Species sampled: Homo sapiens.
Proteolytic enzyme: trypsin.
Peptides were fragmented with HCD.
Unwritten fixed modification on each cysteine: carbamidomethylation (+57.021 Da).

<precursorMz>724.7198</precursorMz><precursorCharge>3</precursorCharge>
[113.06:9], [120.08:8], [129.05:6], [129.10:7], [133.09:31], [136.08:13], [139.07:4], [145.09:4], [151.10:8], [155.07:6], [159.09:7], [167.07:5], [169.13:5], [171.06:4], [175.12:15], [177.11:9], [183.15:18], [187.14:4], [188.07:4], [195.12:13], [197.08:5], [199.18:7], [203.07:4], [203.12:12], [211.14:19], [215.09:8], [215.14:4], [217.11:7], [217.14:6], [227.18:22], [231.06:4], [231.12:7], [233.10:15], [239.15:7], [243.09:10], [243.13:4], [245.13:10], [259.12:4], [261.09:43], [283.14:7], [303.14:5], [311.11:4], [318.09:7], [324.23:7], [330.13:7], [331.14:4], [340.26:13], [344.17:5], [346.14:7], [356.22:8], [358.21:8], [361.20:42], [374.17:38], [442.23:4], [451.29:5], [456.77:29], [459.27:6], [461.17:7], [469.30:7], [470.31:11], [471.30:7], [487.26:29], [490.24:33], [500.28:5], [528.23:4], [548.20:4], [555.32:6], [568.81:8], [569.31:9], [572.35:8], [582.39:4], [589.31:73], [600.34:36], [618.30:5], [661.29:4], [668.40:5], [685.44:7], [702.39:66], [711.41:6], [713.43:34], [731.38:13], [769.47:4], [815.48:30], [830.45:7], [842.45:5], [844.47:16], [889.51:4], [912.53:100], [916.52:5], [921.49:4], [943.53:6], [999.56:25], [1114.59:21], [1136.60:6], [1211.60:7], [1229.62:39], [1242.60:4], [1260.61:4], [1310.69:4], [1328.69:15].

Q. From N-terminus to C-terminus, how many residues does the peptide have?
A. Length: 18 residues.

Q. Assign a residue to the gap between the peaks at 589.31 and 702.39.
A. The gap comes to 113.08. The residue that fits is leucine or isoleucine (L/I), residue mass 113.08.

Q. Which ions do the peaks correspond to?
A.
  175.12 y1
  361.20 y2
  490.24 y3
  589.31 y4
  702.39 y5
  815.48 y6
  912.53 y7
  456.77 y7++
  999.56 y8
  500.28 y8++
  1114.59 y9
  1229.62 y10
  1328.69 y11
  261.09 b2
  374.17 b3
  487.26 b4
  600.34 b5
  713.43 b6
  844.47 b7
  943.53 b8
  344.17 y2-NH3
  1211.60 y10-H2O
  1242.60 b11-H2O
  233.10 a2
  183.15 PL-CO internal
  199.18 IL-CO internal
  203.07 DS internal
  203.12 MV-CO internal
  211.14 PL internal
  215.14 EI-CO internal
  217.14 LM-CO internal
  227.18 IL internal
  231.06 DD internal
  231.12 MV internal
  243.13 EI internal
  245.13 LM internal
  318.09 DDS internal
  324.23 PLI internal
  330.13 VDD internal
  340.26 ILL internal
  346.14 MVD internal
  356.22 EIL internal
  358.21 LLM internal
  461.17 MVDD internal
  469.30 EILL internal
  471.30 LLLM internal
  159.09 immonium W

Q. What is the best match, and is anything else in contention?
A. MEILLLMVDDSPLIVEWR
Probability correct: 0.99

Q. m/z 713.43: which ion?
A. The ion b6 accounts for m/z 713.43: the first 6 residues (MEILLL), charge 1+.